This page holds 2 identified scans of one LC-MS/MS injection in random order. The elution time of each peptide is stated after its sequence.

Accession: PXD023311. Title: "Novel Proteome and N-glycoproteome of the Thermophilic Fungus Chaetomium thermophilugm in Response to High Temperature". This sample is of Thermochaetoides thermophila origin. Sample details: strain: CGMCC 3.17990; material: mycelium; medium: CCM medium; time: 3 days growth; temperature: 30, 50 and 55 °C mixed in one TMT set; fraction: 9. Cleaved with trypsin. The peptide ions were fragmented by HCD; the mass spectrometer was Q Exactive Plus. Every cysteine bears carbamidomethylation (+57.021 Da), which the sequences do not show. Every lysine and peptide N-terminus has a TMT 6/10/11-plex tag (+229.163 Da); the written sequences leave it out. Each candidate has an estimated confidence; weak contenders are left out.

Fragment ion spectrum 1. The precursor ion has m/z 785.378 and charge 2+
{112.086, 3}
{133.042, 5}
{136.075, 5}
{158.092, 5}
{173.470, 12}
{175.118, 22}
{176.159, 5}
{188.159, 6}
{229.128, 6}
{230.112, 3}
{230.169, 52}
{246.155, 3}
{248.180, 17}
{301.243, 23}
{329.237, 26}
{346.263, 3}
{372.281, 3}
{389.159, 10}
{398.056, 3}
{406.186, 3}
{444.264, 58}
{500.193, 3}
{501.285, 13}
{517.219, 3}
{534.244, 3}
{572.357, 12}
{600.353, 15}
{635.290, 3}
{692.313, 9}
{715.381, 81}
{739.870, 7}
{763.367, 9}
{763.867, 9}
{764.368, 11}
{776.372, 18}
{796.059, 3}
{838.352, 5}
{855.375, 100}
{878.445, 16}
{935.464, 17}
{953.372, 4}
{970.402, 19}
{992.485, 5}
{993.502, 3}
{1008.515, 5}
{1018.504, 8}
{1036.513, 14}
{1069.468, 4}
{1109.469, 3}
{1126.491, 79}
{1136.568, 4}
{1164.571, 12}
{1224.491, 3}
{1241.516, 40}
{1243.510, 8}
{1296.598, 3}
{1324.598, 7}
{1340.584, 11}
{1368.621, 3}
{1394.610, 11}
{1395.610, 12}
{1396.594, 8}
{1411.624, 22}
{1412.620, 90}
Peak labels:
ion	m/z
y1	175.12
y2	246.16
y3	406.19
y4	534.24
y5	635.29
y6	692.31
y7	855.38
y8	970.40
y9	1069.47
y10	1126.49
y11	1241.52
b1	329.24
b2	444.26
b3	501.29
b4	600.35
b5	715.38
b6	878.45
b7	935.46
b8	1036.51
b9	1164.57
b10	1324.60
y1-NH3	158.09
y2-NH3	229.13
y3-NH3	389.16
y4-NH3	517.22
y7-NH3	838.35
y8-NH3	953.37
y10-NH3	1109.47
y11-NH3	1224.49
b8-H2O	1018.50
a1	301.24
a4	572.36
a8	1008.52
a9	1136.57
a10	1296.60
precursor-H2O(2+)	776.37
internal TQ	230.11
imm(R-NH3)	112.09
imm(C(cam))	133.04
imm(Y)	136.08
whole tag	230.17
Candidates, best first:
* VDGVDYGTQCAR | 99%
Elution time: 14.2 minutes

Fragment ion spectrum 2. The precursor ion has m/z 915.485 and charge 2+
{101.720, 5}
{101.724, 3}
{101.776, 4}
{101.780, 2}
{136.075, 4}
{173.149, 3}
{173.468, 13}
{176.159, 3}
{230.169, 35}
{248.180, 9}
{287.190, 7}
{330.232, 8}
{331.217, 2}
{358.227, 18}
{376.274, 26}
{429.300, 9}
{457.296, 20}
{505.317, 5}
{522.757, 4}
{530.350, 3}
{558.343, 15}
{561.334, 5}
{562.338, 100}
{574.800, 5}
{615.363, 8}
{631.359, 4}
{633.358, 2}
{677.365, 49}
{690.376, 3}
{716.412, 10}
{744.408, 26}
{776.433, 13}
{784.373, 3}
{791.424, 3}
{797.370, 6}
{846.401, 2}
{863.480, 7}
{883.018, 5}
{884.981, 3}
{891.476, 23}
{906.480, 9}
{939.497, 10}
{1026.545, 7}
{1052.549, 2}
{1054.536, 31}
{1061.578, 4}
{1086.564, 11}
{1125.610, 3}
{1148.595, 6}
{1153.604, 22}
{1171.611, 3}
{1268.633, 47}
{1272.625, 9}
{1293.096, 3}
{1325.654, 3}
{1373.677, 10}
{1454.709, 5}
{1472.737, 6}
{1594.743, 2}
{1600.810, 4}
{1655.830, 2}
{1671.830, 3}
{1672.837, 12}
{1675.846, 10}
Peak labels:
ion	m/z
y1	376.27
y2	505.32
y3	562.34
y4	677.37
y5	776.43
y6	939.50
y7	1086.56
y9	1272.63
y10	1373.68
y11	1472.74
b1	287.19
b2	358.23
b3	457.30
b4	558.34
b5	615.36
b6	744.41
b7	891.48
b8	1054.54
b9	1153.60
b10	1268.63
b11	1325.65
a2	330.23
a3	429.30
a4	530.35
a6	716.41
a7	863.48
a8	1026.55
a9	1125.61
precursor-H2O(2+)	906.48
imm(Y)	136.08
whole tag	230.17
Candidates, best first:
* GAVTGEFYVN(deam)GEK | 99%
Elution time: 22.0 minutes